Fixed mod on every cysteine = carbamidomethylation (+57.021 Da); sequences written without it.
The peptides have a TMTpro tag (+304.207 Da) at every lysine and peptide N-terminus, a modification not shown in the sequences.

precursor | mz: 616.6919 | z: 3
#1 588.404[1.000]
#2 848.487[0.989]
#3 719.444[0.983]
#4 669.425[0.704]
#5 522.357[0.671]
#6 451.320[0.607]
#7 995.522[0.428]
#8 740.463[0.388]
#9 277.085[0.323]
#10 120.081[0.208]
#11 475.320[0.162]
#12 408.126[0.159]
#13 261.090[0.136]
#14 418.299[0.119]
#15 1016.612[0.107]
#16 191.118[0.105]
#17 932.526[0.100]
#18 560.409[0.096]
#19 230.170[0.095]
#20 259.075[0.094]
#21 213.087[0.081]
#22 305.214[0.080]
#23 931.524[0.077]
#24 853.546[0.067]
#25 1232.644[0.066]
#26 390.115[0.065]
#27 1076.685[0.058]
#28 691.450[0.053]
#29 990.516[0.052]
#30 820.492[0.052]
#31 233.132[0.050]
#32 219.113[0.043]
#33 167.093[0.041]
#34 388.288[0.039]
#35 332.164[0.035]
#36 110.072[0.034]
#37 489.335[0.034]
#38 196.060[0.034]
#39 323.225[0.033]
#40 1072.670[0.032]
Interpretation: LGLMEM(ox)IAFAK (almost certain, 99%)
Mods: oxidation on M6
Calculated mass: 1847.0546 Da
Mass error: -0.4 ppm
Intensity explained: 90%
Measured neutral mass: 1847.054 Da
Order not shown by the fragments: none
Assigned peaks: b3 = 588.404, b5 = 848.487, b4 = 719.444, y3 = 669.425, y2 = 522.357, y1 = 451.320, b6 = 995.522, y4 = 740.463, int(EM(ox)) = 277.085, imm F = 120.081, b2 = 475.320, int(MEM(ox)) = 408.126, int(ME) = 261.090, b1 = 418.299, int(AF-28) = 191.118, a3 = 560.409, int(EM(ox)-18) = 259.075, whole tag = 305.214, b6-64 = 931.524, y5 = 853.546, int(MEM(ox)-18) = 390.115, a4 = 691.450, a5 = 820.492, int(AF) = 219.113, int(M(ox)IA) = 332.164

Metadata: Sample organism: Python bivittatus. Experimental condition: material: heart ventricle tissue; mixed: pooled feeding timepoints (TMT multiplex). The digesting enzyme was trypsin. Acquired on Q Exactive HF-X. Processing: isotope clusters collapsed and converted to charge 1; other peaks left as measured.